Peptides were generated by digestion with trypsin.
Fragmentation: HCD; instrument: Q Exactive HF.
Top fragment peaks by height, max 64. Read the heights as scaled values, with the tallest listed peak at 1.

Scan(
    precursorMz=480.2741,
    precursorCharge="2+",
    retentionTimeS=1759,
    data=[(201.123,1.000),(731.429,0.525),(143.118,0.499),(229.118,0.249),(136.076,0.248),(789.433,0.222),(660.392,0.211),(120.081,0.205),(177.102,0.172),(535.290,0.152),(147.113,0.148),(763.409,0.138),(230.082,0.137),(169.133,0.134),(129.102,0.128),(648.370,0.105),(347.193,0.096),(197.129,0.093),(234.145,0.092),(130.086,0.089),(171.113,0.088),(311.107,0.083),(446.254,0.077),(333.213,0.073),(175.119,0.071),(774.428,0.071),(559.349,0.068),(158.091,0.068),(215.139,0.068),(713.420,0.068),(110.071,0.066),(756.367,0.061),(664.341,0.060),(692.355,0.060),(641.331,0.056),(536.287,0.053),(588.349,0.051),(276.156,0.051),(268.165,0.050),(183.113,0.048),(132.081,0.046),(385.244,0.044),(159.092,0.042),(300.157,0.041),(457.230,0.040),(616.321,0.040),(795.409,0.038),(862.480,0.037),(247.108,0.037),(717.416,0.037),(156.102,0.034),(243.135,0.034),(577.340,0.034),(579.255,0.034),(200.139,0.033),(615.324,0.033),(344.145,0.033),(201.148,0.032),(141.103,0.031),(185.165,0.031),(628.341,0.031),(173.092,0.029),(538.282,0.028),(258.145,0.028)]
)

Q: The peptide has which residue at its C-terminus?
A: Lysine (K)

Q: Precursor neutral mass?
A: That works out to 958.534 Da: (m/z − 1.00728) × 2.

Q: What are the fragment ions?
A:
* 147.11 = y1
* 276.16 = y2
* 347.19 = y3
* 559.35 = y5
* 660.39 = y6
* 731.43 = y7
* 229.12 = b2
* 300.16 = b3
* 129.10 = y1-H2O
* 130.09 = y1-NH3
* 258.15 = y2-H2O
* 713.42 = y7-H2O
* 201.12 = a2
* 385.24 = ATIV internal

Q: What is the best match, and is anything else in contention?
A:
#1 DIATIVAEK - 0.99

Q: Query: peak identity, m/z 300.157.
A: That's b3 at m/z 300.157, in other words the first 3 residues (DIA), charge 1+.

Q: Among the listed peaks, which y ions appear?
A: y1, y2, y3, y5, y6 and y7.

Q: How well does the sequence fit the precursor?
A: The theoretical value, m/z 480.2740, yields a relative error of +0.1 ppm.

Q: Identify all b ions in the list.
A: b2 and b3.